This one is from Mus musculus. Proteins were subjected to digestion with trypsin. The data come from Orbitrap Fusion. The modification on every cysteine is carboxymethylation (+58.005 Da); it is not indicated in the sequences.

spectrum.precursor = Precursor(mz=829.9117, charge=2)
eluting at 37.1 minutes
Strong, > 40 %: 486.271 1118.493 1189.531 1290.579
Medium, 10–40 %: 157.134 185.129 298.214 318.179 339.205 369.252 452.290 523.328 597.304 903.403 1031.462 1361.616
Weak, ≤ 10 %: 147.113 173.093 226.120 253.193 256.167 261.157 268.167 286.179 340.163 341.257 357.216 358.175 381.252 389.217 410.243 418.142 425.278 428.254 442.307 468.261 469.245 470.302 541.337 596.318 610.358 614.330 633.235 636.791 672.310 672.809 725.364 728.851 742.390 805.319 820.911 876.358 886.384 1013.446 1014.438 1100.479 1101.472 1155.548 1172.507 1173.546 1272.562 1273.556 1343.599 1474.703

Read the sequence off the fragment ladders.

The precursor m/z of 829.9117 at charge 2+ translates to a neutral mass of 1657.809 Da.

The y series is read from the C-terminus and starts from water plus a proton (19.018):
y1 147.113: +128.095 = K
y2 261.157: +114.044 = N
y3 318.179: +57.022 = G
y4 389.217: +71.038 = A
y5 486.271: +97.054 = P
y6 614.330: +128.059 = Q
y7 742.390: +128.060 = Q
y8 903.403: +161.013 = C(+58.01)
y9 1031.462: +128.059 = Q
y10 1118.493: +87.031 = S
y11 1189.531: +71.038 = A
y12 1290.579: +101.048 = T
y13 1361.616: +71.037 = A
y14 1474.703: +113.087 = L/I
Step from the last y ion to MH+: 184.11 = a gap consistent with A + L/I

b series from the N-terminal end, starting value H+ (1.007):
b2 185.129: +184.122 = a gap consistent with A + L/I
b3 298.214: +113.085 = L/I
b4 369.252: +71.038 = A
b5 470.302: +101.050 = T
b6 541.337: +71.035 = A

Together the steps give [gap 184.122]LATASQCQQPAGNK, with each open stretch written as its mass. Leu and Ile weigh the same, so both are written L.

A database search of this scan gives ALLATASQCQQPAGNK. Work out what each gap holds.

- AL: calculated 184.121, observed 184.122
Total: 1657.809 Da calculated, 1657.809 Da from the precursor.

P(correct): 99%
Peak annotations: y1 (147.11), a2 (157.13), internal-AT (173.09), b2 (185.13), internal-QP (226.12), y2 (261.16), internal-LAT-H2O (268.17), internal-LAT (286.18), b3 (298.21), y3 (318.18), internal-PAGN (340.16), a4 (341.26), internal-LATA (357.22), b4 (369.25), y4 (389.22), internal-QCQ (418.14), a5 (442.31), b5-H2O (452.29), y5-NH3 (469.25), b5 (470.30), y5 (486.27), b6-H2O (523.33), b6 (541.34), y6-NH3 (597.30), b7-H2O (610.36), y6 (614.33), y12-H2O²⁺ (636.79), y13-H2O²⁺ (672.31), y13-H2O²⁺ iso1 (672.81), y7-NH3 (725.36), y14-H2O²⁺ (728.85), y7 (742.39), p-H2O²⁺ (820.91), y8-NH3 (886.38), y8 (903.40), y9-NH3 (1014.44), y9 (1031.46), y10-H2O (1100.48), y10-NH3 (1101.47), y10 (1118.49), b11-H2O (1155.55), y11-NH3 (1172.51), y11 (1189.53), y12-H2O (1272.56), y12-NH3 (1273.56), y12 (1290.58), y13-H2O (1343.60), y13 (1361.62), y14 (1474.70)